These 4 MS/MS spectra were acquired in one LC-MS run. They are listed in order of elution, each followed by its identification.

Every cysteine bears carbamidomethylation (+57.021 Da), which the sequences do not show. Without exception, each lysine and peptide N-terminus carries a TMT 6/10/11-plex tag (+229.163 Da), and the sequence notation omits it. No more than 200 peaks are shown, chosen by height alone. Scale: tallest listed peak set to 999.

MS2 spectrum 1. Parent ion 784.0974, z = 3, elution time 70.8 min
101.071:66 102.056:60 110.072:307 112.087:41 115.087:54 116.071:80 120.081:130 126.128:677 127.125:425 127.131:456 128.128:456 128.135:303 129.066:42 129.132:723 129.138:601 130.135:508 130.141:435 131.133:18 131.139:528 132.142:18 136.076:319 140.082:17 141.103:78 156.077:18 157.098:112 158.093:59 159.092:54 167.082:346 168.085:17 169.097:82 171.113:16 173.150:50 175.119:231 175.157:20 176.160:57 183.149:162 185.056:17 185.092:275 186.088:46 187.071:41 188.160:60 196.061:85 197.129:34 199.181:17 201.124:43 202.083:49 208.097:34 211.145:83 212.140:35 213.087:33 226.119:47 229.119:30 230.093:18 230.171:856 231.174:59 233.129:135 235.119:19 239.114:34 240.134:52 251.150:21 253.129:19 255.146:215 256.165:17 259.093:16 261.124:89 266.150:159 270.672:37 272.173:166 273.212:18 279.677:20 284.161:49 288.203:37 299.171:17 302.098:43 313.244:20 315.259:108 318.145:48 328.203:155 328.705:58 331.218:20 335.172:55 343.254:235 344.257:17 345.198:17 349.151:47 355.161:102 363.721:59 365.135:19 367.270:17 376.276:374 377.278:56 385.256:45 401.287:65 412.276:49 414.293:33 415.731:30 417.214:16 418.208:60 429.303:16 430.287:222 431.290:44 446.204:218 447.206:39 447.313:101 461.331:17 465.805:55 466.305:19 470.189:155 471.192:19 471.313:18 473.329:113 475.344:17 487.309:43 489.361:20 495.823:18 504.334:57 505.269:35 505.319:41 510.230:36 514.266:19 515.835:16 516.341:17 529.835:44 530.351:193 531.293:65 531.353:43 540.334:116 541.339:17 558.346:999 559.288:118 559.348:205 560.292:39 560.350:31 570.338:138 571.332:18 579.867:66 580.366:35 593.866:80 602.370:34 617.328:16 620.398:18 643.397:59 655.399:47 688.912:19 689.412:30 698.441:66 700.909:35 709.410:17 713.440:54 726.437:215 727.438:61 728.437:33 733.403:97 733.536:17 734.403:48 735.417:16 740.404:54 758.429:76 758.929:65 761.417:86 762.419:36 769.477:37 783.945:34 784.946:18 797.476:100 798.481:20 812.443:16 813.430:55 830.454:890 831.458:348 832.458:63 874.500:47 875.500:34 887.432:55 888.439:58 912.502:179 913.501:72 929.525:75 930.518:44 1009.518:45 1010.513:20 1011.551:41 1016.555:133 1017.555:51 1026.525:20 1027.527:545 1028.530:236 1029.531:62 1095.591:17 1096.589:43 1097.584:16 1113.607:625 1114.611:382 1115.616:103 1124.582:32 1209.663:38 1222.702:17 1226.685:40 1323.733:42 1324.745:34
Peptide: ISQPAADDPLPSVPYGQLPR
Est. probability: 99%
Precursor error: +7.3 ppm | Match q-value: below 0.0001 | Taxon: Mus musculus
Peaks accounted for:
y1 +R	175.12
y2 +P	272.17
y3 +L	385.26
y5 +GQ	570.34
y6 +Y	733.40
y7 +P	830.45
y7++	415.73
y8 +V	929.53
y9 +S	1016.56
y10 +P	1113.61
y11 +L	1226.69
b1 +I	343.25
b2 +S	430.29
b3 +Q	558.35
b4 +P	655.40
b5 +A	726.44
b6 +A	797.48
b7 +D	912.50
b8 +D	1027.53
b9 +P	1124.58
y1-NH3	158.09
y2-NH3	255.15
y7-NH3	813.43
y10-H2O	1095.59
y10-NH3	1096.59
y11-NH3	1209.66
b2-H2O	412.28
b3-H2O	540.33
b5-NH3	709.41
b8-H2O	1009.52
a1	315.26
a3	530.35
a5	698.44
a6	769.48
int(PA-CO)	141.10
int(PS-CO)	157.10
int(PS-H2O)	167.08
int(PA)	169.10
int(PL-CO)	183.15
int(PS)	185.09
int(GQ)	186.09
int(AD)	187.07
int(VP)	197.13
int(PL)	211.15
int(DP)	213.09
int(QP)	226.12
int(PY-CO)	233.13
int(PAA)	240.13
int(PY)	261.12
int(PSV-H2O)	266.15
int(PSV)	284.16
int(GQL)	299.17
int(ADD)	302.10
int(PYG)	318.15
int(YGQ)	349.15
int(PAAD)	355.16
int(VPYG)	417.21
int(PYGQ)	446.20
int(PAADD)	470.19
int(PYGQL)	559.29
Imm-Q	101.07
Imm-R-NH3	112.09
Imm-Y	136.08
tag ion	230.17
tag reporter	126.13
tag reporter	127.13
tag reporter	127.13
tag reporter	128.13
tag reporter	128.14
tag reporter	129.13
tag reporter	129.14
tag reporter	130.14
tag reporter	130.14
tag reporter	131.13
tag reporter	131.14
tag reporter M+1	132.14
int(PS-H2O) M+1	168.09
tag ion M+1	231.17
b1 M+1	344.26
b2 M+1	431.29
int(PYGQ) M+1	447.21
int(PAADD) M+1	471.19
a3 M+1	531.35
b3-H2O M+1	541.34
b3 M+1	559.35
int(PYGQL) M+1	560.29
b3 M+2	560.35
b5 M+1	727.44
b5 M+2	728.44
y6 M+1	734.40
b6 M+1	798.48
y7 M+1	831.46
y7 M+2	832.46
b7 M+1	913.50
b8-H2O M+1	1010.51
y9 M+1	1017.56
b8 M+1	1028.53
b8 M+2	1029.53
y10-NH3 M+1	1097.58
y10 M+1	1114.61
y10 M+2	1115.62

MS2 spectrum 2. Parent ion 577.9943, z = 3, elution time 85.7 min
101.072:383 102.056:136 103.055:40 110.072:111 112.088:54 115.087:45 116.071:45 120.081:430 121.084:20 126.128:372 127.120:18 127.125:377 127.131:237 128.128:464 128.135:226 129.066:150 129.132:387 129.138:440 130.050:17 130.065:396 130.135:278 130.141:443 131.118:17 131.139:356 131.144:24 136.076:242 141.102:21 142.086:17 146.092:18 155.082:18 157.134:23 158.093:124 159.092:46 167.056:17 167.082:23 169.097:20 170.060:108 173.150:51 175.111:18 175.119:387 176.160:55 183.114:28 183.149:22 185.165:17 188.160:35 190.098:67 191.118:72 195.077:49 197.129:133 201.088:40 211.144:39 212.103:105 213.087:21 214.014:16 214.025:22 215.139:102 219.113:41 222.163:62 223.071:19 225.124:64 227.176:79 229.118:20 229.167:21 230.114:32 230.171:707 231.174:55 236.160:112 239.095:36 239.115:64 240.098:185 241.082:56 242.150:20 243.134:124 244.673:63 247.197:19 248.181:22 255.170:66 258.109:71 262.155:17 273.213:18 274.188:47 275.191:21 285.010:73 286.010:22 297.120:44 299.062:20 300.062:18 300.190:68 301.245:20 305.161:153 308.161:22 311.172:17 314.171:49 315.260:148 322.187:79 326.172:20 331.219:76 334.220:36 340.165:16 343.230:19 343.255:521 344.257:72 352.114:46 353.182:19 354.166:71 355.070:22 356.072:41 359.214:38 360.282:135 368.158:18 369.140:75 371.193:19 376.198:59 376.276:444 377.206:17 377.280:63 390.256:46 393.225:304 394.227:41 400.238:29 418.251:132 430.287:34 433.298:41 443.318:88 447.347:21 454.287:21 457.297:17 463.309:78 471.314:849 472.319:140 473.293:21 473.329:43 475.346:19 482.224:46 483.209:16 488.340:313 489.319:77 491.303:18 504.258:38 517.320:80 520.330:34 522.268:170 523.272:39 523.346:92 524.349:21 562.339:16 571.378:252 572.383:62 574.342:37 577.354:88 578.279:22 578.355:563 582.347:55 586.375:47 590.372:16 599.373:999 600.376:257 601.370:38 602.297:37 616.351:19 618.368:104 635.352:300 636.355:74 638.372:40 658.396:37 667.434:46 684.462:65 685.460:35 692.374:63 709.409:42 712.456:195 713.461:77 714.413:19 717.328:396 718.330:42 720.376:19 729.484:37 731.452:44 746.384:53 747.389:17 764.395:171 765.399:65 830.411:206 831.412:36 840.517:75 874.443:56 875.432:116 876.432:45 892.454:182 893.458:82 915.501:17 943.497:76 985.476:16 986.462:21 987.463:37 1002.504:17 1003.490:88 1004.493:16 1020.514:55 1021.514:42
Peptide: LQQLQQELEAFR
Est. probability: 99%
Precursor error: +5.3 ppm | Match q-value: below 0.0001 | Taxon: Mus musculus
Peaks accounted for:
y1 +R	175.12
y2 +F	322.19
y3 +A	393.23
y4 +E	522.27
y5 +L	635.35
y6 +E	764.40
y7 +Q	892.45
y8 +Q	1020.51
b1 +L	343.26
b2 +Q	471.31
b3 +Q	599.37
b4 +L	712.46
b5 +Q	840.52
y1-NH3	158.09
y2-NH3	305.16
y3-NH3	376.20
y4-H2O	504.26
y6-H2O	746.38
y7-H2O	874.44
y7-NH3	875.43
y8-H2O	1002.50
y8-NH3	1003.49
b2-NH3	454.29
b3-NH3	582.35
a1	315.26
a2	443.32
a3	571.38
a4	684.46
int(AF-CO)	191.12
int(EA)	201.09
int(EL-CO)	215.14
int(AF)	219.11
int(EL-H2O)	225.12
int(QE-CO)	230.11
int(QE-H2O)	240.10
int(QL)	242.15
int(EL)	243.13
int(QE)	258.11
int(LEA)	314.17
int(QEL-H2O)	353.18
int(QEL)	371.19
Imm-Q	101.07
Imm-E	102.06
Imm-R-NH3	112.09
Imm-F	120.08
tag ion	230.17
tag reporter	126.13
tag reporter	127.12
tag reporter	127.13
tag reporter	127.13
tag reporter	128.13
tag reporter	128.14
tag reporter	129.13
tag reporter	129.14
tag reporter	130.14
tag reporter	130.14
tag reporter	131.14
tag reporter	131.14
Imm-F M+1	121.08
tag ion M+1	231.17
b1 M+1	344.26
y3 M+1	394.23
b2 M+1	472.32
y4 M+1	523.27
a3 M+1	572.38
b3 M+1	600.38
y5 M+1	636.36
a4 M+1	685.46
b4 M+1	713.46
y6-H2O M+1	747.39
y6 M+1	765.40
y7-NH3 M+1	876.43
y7 M+1	893.46
y8-NH3 M+1	1004.49
y8 M+1	1021.51

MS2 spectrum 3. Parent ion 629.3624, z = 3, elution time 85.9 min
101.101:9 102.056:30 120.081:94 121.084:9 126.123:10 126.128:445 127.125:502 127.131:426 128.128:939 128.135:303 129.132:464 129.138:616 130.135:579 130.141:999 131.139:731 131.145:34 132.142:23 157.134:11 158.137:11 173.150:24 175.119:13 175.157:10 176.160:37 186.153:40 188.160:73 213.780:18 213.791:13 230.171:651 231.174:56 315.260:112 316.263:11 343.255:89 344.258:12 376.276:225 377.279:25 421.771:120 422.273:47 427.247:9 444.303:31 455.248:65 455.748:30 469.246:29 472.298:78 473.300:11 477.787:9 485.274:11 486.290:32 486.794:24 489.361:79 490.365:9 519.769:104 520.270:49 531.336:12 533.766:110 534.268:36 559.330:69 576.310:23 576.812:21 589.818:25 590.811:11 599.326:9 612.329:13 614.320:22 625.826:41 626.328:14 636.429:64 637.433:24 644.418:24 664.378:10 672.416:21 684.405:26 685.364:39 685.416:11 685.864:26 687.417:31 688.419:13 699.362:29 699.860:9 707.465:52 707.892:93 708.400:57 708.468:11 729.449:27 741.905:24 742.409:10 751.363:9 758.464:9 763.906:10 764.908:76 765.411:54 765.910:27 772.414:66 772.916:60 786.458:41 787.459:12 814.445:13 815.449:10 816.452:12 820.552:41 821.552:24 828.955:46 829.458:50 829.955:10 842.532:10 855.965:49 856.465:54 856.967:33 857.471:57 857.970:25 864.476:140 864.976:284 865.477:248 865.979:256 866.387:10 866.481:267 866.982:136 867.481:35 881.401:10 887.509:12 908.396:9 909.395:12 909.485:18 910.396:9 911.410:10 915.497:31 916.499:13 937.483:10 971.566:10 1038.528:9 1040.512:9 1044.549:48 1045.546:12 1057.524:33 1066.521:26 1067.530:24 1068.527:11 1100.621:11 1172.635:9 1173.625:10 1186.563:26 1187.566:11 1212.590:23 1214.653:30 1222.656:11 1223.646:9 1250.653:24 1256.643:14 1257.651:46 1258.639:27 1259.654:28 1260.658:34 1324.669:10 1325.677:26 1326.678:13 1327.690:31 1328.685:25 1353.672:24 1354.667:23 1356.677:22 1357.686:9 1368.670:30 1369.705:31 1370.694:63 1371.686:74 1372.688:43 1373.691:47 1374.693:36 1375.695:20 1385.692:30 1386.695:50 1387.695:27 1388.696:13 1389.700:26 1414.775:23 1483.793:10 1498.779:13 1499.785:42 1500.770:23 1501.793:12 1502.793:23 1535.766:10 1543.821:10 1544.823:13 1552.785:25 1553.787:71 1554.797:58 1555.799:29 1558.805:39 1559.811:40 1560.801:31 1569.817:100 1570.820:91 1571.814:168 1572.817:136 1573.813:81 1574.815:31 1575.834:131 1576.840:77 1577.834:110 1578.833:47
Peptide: LESLDQNNVLSIRR
Est. probability: 90%
Precursor error: +3.7 ppm | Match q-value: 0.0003 | Taxon: Mus musculus
Peaks accounted for:
y1 +R	175.12
y3 +IR	444.30
y4 +S	531.34
y5 +L	644.42
y8 +NNV	971.57
y8++	486.29
y10 +DQ	1214.65
y11++ +L	664.38
y12 +S	1414.78
y12++	707.89
y13 +E	1543.82
y13++	772.41
b1 +L	343.26
b2 +E	472.30
b3 +S	559.33
b4 +L	672.42
b6 +DQ	915.50
y10-NH3++	599.33
y13-NH3++	763.91
a1	315.26
a6	887.51
Imm-E	102.06
tag ion	230.17
tag reporter	126.12
tag reporter	126.13
tag reporter	127.13
tag reporter	127.13
tag reporter	128.13
tag reporter	128.14
tag reporter	129.13
tag reporter	129.14
tag reporter	130.14
tag reporter	130.14
tag reporter	131.14
tag reporter	131.15
tag reporter M+1	132.14
tag ion M+1	231.17
a1 M+1	316.26
b1 M+1	344.26
b2 M+1	473.30
y8++ M+1	486.79
y12++ M+1	708.40
y13++ M+1	772.92
b6 M+1	916.50
y13 M+1	1544.82

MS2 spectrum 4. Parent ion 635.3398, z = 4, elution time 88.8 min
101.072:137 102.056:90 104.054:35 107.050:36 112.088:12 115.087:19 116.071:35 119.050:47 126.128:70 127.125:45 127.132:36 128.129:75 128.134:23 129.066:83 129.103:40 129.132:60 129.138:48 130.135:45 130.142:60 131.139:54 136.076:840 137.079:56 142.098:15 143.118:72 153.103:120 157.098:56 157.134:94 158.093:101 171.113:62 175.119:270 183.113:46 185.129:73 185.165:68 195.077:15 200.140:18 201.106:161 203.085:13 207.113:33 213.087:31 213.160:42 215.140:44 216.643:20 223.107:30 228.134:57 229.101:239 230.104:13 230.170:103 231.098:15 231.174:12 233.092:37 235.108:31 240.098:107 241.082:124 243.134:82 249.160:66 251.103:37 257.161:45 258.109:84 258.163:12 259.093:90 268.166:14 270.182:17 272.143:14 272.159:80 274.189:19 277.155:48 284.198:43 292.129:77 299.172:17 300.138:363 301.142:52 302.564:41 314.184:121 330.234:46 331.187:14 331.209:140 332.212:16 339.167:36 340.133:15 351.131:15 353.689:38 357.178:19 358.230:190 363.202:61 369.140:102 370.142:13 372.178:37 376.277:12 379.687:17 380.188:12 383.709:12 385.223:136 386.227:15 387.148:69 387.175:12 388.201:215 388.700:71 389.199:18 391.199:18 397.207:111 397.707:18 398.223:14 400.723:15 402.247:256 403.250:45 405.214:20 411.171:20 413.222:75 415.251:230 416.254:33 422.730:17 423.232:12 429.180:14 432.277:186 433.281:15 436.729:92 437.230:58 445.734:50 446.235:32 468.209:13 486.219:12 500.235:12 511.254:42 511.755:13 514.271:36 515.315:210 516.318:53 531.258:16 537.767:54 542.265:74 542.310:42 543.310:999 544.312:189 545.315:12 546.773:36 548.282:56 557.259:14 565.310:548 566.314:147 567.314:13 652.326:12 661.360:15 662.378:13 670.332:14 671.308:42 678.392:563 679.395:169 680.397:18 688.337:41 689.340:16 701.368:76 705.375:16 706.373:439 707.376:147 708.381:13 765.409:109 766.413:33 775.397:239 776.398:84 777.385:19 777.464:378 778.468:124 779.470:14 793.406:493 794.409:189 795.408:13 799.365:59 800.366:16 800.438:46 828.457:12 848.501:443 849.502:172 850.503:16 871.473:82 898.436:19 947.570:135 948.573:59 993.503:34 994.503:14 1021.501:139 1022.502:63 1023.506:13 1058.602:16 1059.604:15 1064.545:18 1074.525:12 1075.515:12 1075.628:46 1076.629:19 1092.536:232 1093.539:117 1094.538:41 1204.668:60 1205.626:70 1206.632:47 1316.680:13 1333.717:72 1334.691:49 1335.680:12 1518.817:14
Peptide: QGQYSPMAIEEQVAVIYAGVR
Est. probability: 99%
Precursor error: +5.9 ppm | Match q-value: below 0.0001 | Taxon: Mus musculus
Peaks accounted for:
y1 +R	175.12
y2 +V	274.19
y3 +G	331.21
y4 +A	402.25
y5 +Y	565.31
y6 +I	678.39
y7 +V	777.46
y8 +A	848.50
y9 +V	947.57
y10 +Q	1075.63
y11 +E	1204.67
y12 +E	1333.72
b1 +Q	358.23
b2 +G	415.25
b3 +Q	543.31
b4 +Y	706.37
b5 +S	793.41
b7 +PM	1021.50
b8 +A	1092.54
b9 +I	1205.63
y1-NH3	158.09
y2-NH3	257.16
y3-NH3	314.18
y4-NH3	385.22
y5-NH3	548.28
y6-NH3++	331.19
y10-NH3	1058.60
y12-NH3	1316.68
b2-NH3	398.22
b5-H2O	775.40
b8-H2O	1074.53
b8-NH3	1075.52
a1	330.23
a3	515.32
a5	765.41
a7	993.50
a8	1064.55
int(AG)	129.07
int(GV-CO)	129.10
int(VA-CO)	143.12
int(GV)	157.10
int(AI-CO)	157.13
int(VA)	171.11
int(AI)	185.13
int(VI-CO)	185.17
int(QV-CO)	200.14
int(PM-CO)	201.11
int(MA)	203.09
int(YA-CO)	207.11
int(VI)	213.16
int(IE-CO)	215.14
int(YS-CO)	223.11
int(QV)	228.13
int(PM)	229.10
int(EE-CO)	231.10
int(YS-H2O)	233.09
int(YA)	235.11
int(EQ-H2O)	240.10
int(EE-H2O)	241.08
int(IE)	243.13
int(IY-CO)	249.16
int(YS)	251.10
int(EQ)	258.11
int(EE)	259.09
int(VAV)	270.18
int(IY)	277.16
int(AVI)	284.20
int(QY)	292.13
int(QVA)	299.17
int(PMA)	300.14
int(EQV-H2O)	339.17
int(EQV)	357.18
int(IEE)	372.18
int(YAGV)	391.20
int(IYAG)	405.21
int(PMAI)	413.22
int(EEQV)	486.22
int(IEEQ)	500.24
int(PMAIE)	542.27
int(PMAIEE)	671.31
Imm-Q	101.07
Imm-E	102.06
Imm-M	104.05
Imm-R-NH3	112.09
Imm-Y	136.08
tag ion	230.17
tag reporter	126.13
tag reporter	127.13
tag reporter	127.13
tag reporter	128.13
tag reporter	128.13
tag reporter	129.13
tag reporter	129.14
tag reporter	130.14
tag reporter	130.14
tag reporter	131.14
Imm-Y M+1	137.08
int(PM) M+1	230.10
tag ion M+1	231.17
y2-NH3 M+1	258.16
int(PMA) M+1	301.14
y3 M+1	332.21
y4-NH3 M+1	386.23
y4 M+1	403.25
b2 M+1	416.25
a3 M+1	516.32
b3 M+1	544.31
b3 M+2	545.32
y5 M+1	566.31
y5 M+2	567.31
y6 M+1	679.40
y6 M+2	680.40
b4 M+1	707.38
b4 M+2	708.38
a5 M+1	766.41
b5-H2O M+1	776.40
y7 M+1	778.47
y7 M+2	779.47
b5 M+1	794.41
b5 M+2	795.41
y8 M+1	849.50
y8 M+2	850.50
y9 M+1	948.57
a7 M+1	994.50
b7 M+1	1022.50
b7 M+2	1023.51
y10-NH3 M+1	1059.60
y10 M+1	1076.63
b8 M+1	1093.54
b8 M+2	1094.54
b9 M+1	1206.63

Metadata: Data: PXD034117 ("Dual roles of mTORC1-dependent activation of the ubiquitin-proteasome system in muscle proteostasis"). Source organism: Mus musculus. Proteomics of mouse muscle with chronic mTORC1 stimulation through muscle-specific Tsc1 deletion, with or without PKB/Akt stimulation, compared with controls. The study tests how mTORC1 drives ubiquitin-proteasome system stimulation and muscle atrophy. Experimental condition: material: skeletal muscle. Protease used: trypsin. Instrument for these spectra: Q Exactive HF.